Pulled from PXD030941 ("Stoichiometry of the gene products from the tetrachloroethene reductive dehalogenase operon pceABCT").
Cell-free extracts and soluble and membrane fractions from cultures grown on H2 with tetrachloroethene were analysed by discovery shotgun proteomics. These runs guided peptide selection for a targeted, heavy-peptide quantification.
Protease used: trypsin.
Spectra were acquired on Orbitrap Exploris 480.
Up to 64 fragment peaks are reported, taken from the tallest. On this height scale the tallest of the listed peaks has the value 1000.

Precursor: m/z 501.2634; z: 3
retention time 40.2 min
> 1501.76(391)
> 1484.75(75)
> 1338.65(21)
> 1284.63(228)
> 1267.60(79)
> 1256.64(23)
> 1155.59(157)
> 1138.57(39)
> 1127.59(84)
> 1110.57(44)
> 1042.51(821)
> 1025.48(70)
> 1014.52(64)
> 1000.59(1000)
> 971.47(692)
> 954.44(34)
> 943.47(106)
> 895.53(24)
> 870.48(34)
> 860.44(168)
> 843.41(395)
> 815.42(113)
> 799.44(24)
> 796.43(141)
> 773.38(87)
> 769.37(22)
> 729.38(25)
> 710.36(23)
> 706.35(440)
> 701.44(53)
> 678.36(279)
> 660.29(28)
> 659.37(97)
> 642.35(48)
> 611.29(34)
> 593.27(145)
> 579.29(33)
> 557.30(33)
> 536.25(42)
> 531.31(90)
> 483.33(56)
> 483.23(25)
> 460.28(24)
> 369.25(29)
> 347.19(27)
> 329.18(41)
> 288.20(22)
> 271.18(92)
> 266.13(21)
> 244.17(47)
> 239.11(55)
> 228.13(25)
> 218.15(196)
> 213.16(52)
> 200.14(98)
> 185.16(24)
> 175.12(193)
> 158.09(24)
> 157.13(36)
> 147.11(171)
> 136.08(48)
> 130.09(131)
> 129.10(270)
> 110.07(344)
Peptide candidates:
1. RYSEGLHQAIEAK, very high
Modifications: none | Precursor mass error: -0.1 ppm | Cleavages seen: 9 of 12 | Residues the ladder does not order: R1-E4
Identified fragments: 1042.51 is b9, 971.47 is b8, 706.35 is b6, 843.41 is b7, 110.07 is imm H, 678.36 is a6, 129.10 is y1-18, 1284.63 is b11, 218.15 is y2, 147.11 is y1, 1155.59 is b10, 593.27 is b5, 796.43 is y7, 130.09 is y1-17, 815.42 is a7, 943.47 is a8, 200.14 is y2-18, 659.37 is y6, 531.31 is y5, 1127.59 is a10, 1267.60 is b11-17, 1025.48 is b9-17, 136.08 is imm Y, 642.35 is y6-17, 536.25 is b4, 329.18 is y3-18, 1138.57 is b10-17, 954.44 is b8-17, 347.19 is y3, 460.28 is y4, 1256.64 is a11, 266.13 is internal HQ, 1338.65 is b12-17